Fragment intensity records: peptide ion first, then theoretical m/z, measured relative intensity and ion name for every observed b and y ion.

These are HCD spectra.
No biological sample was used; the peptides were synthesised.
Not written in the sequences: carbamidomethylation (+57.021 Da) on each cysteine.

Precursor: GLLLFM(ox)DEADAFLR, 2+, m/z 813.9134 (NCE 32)
(171.113) 250 <b2>
(175.119) 120 <y1>
(284.197) 999 <b3>
(288.203) 80 <y2>
(397.281) 120 <b4>
(435.271) 90 <y3>
(506.309) 330 <y4>
(542.242) 80 <y9^2+>
(544.349) 30 <b5>
(615.777) 180 <y10^2+>
(621.336) 140 <y5>
(672.319) 50 <y11^2+>
(691.385) 10 <b6>
(692.373) 240 <y6>
(728.861) 30 <y12^2+>
(821.415) 260 <y7>
(936.442) 529 <y8>
(1083.478) 450 <y9>
(1230.546) 559 <y10>
(1343.630) 180 <y11>
(1456.714) 20 <y12>

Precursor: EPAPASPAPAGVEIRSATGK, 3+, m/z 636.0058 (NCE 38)
(147.113) 50 <y1>
(204.134) 80 <y2>
(227.103) 50 <b2>
(298.140) 30 <b3>
(305.182) 50 <y3>
(366.722) 20 <y7^2+>
(376.219) 10 <y4>
(463.251) 30 <y5>
(509.288) 80 <y10^2+>
(544.807) 90 <y11^2+>
(553.262) 10 <b6>
(593.333) 999 <y12^2+>
(619.352) 60 <y6>
(628.852) 130 <y13^2+>
(677.378) 160 <y14^2+>
(720.894) 90 <y15^2+>
(732.436) 140 <y7>
(756.412) 20 <y16^2+>
(804.939) 40 <y17^2+>
(861.479) 180 <y8>
(960.547) 90 <y9>
(1017.569) 300 <y10>
(1088.606) 240 <y11>
(1185.659) 470 <y12>
(1256.696) 80 <y13>
(1353.749) 80 <y14>
(1440.781) 10 <y15>

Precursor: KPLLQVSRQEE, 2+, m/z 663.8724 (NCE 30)
(148.060) 110 <y1>
(226.155) 320 <b2>
(339.239) 280 <b3>
(405.162) 50 <y3>
(452.323) 300 <b4>
(461.795) 70 <b8^2+>
(525.825) 70 <b9^2+>
(561.263) 90 <y4>
(580.382) 130 <b5>
(590.346) 370 <b10^2+>
(599.825) 889 <y10^2+>
(648.295) 410 <y5>
(679.450) 120 <b6>
(747.363) 470 <y6>
(875.422) 769 <y7>
(922.583) 70 <b8>
(988.506) 739 <y8>
(1101.590) 559 <y9>
(1198.643) 999 <y10>

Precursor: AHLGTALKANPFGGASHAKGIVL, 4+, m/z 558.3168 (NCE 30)
(132.102) 440 <y1>
(209.103) 999 <b2>
(231.170) 230 <y2>
(322.187) 380 <b3>
(369.237) 50 <y7^2+>
(379.209) 40 <b4>
(396.740) 20 <b8^2+>
(412.753) 50 <y8^2+>
(418.572) 60 <y13^3+>
(426.903) 20 <b13^3+>
(432.259) 70 <b9^2+>
(476.782) 20 <y10^2+>
(480.257) 40 <b5>
(489.280) 200 <b10^2+>
(505.293) 40 <y11^2+>
(529.371) 30 <y5>
(537.806) 50 <b11^2+>
(544.286) 30 <b17^3+>
(551.294) 120 <b6>
(560.658) 30 <y17^3+>
(578.827) 40 <y12^2+>
(584.337) 130 <y18^3+>
(600.408) 60 <y6>
(610.664) 40 <b19^3+>
(611.341) 50 <b12^2+>
(618.019) 40 <y19^3+>
(627.354) 290 <y13^2+>
(629.671) 160 <b20^3+>
(637.027) 170 <y20^3+>
(664.378) 150 <b7>
(667.366) 190 <b21^3+>
(668.362) 80 <b14^2+>
(674.721) 220 <y21^3+>
(684.375) 60 <y14^2+>
(700.388) 140 <b22^3+>
(703.881) 40 <b15^2+>
(719.894) 40 <y15^2+>
(720.408) 50 <y22^3+>
(737.467) 30 <y7>
(747.397) 50 <b16^2+>
(783.941) 60 <y16^2+>
(1009.579) 50 <y11>

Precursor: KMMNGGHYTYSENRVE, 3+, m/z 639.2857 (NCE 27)
(148.060) 400 <y1>
(260.143) 67 <b2>
(378.668) 732 <b7^2+>
(448.709) 67 <y7^2+>
(460.199) 466 <b8^2+>
(510.723) 666 <b9^2+>
(517.273) 333 <y4>
(580.765) 133 <y9^2+>
(592.255) 200 <b10^2+>
(619.269) 133 <b6>
(646.315) 266 <y5>
(649.294) 67 <y10^2+>
(706.315) 133 <y12^2+>
(733.348) 866 <y6>
(756.328) 599 <b7>
(757.314) 133 <b13^2+>
(763.337) 266 <y13^2+>
(828.857) 866 <y14^2+>
(894.377) 999 <y15^2+>
(896.411) 866 <y7>
(997.458) 799 <y8>
(1160.522) 266 <y9>